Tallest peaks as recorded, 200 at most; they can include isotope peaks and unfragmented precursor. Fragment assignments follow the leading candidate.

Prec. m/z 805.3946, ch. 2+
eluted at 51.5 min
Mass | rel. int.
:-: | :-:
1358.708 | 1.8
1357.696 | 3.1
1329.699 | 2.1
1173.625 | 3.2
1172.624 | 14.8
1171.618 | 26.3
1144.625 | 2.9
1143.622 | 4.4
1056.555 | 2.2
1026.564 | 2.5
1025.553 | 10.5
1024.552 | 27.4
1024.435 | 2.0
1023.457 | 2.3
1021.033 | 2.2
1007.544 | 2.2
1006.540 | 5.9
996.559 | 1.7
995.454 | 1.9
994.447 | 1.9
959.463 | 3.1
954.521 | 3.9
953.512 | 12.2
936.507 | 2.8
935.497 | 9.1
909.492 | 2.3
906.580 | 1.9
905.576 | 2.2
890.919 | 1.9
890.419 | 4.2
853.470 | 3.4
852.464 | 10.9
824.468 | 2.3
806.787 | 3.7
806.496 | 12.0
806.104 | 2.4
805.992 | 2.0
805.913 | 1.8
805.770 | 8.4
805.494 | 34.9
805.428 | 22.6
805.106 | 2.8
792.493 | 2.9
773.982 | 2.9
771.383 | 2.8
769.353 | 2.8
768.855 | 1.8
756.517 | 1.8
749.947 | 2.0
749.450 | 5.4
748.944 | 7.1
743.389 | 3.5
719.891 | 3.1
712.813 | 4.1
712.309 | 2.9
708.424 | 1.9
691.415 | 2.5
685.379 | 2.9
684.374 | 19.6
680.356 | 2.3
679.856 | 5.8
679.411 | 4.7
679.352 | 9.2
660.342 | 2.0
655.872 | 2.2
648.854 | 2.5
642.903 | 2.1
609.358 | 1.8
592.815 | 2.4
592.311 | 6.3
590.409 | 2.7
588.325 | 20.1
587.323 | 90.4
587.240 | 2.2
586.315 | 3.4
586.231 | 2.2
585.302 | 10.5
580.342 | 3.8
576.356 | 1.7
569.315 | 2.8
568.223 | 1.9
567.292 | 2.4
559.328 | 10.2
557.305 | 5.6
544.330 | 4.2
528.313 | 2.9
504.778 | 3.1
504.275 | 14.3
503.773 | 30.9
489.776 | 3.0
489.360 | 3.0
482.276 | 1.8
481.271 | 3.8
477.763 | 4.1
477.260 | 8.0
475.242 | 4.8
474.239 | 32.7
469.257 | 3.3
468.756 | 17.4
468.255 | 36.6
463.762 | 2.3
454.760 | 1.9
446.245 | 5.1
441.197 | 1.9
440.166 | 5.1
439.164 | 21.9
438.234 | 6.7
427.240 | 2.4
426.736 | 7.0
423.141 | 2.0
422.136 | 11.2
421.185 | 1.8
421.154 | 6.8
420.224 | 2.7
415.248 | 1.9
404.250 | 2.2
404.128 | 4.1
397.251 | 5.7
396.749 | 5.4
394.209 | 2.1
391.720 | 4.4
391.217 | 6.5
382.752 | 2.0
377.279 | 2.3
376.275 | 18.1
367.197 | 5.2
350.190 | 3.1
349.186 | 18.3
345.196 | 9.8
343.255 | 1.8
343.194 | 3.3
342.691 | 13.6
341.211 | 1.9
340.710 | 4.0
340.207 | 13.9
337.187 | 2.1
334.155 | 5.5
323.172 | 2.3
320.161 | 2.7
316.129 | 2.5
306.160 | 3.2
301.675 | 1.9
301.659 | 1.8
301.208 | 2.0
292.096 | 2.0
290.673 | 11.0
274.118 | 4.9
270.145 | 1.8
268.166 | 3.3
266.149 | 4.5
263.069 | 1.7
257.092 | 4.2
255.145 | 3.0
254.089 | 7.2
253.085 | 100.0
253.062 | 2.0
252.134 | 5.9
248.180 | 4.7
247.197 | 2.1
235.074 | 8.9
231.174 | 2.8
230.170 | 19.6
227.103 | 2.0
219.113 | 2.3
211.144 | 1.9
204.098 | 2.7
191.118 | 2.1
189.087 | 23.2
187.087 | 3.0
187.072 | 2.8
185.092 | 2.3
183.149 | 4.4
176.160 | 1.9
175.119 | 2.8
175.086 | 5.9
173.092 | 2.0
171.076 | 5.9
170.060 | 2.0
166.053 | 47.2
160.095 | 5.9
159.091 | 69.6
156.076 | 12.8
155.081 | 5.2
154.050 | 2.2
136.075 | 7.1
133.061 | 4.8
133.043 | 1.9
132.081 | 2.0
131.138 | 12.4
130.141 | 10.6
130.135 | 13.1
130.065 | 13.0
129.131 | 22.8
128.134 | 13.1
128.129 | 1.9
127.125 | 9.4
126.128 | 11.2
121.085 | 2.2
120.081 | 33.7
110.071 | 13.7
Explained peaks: y2 (253.085), b3 (587.323), immonium W (159.091), y1 (166.053), immonium F (120.081), b2 (474.239), b8 (1024.552), b9 (1171.618), y2-CH4SO (189.087), tag reporter (129.131), y3 (439.164), b3+i (588.325), tag ion (230.170), b4 (684.374), b9+i (1172.624), tag reporter (130.135), tag reporter (128.134), tag reporter (131.138), b7 (953.512), tag reporter (126.128), b6 (852.464), tag reporter (130.141), b8+i (1025.553), int PPATAF (585.302), a3 (559.328), b1 (345.196), tag reporter (127.125), b7-H2O (935.497), y2-H2O (235.074), y2+i (254.089), y3-H2O (421.154), int PPATA (438.234), immonium W+i (160.095), b8-H2O (1006.540), int PAT-H2O (252.134), int FW (334.155), int PPAT (367.197), int AT-H2O (155.081), a2 (446.245), y3+i (440.166), int WS (274.118), b2+i (475.242), int PPA (266.149), int LP-CO (183.149), a9 (1143.622), b7+i (954.521), b6+i (853.470), int FW-CO (306.160), b9+2i (1173.625), y9-CH4SO (959.463), b10 (1357.696), b4+i (685.379), a9+i (1144.625), b7-H2O+i (936.507), tag ion+i (231.174), b3-H2O (569.315), int TAF (320.161), b8+2i (1026.564), a6 (824.468), int AF (219.113), y9 (1023.457), y4 (586.231), b8-H2O+i (1007.544), immonium F+i (121.085), int AF-CO (191.118), a10 (1329.699), int AT (173.092), tag reporter (128.129), int LP (211.144), y4-H2O (568.223), int FWS (421.185), b10+i (1358.708), int PAT (270.145), a8 (996.559)
Candidates:
1. [+229.1629]-DELPPATAFWSM[+15.9949], near certain, 99%
PTMs: a TMT 6/10/11-plex tag on the N-terminus and oxidation on M12; Calculated monoisotopic mass: 1608.7697 Da; Explained intensity: 58%; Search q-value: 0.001; Precursor neutral mass: 1608.775 Da; Termini: one end was not made by the enzyme; Residues the ladder does not order: P5-A6

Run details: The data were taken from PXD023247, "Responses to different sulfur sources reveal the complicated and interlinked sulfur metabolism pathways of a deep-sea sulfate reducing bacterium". Sample origin: Oceanidesulfovibrio marinus. Sample conditions: run type: fraction series; strain: CS1; material: cells. The enzyme used for digestion was trypsin. MS/MS on Q Exactive Plus, fragmentation by HCD.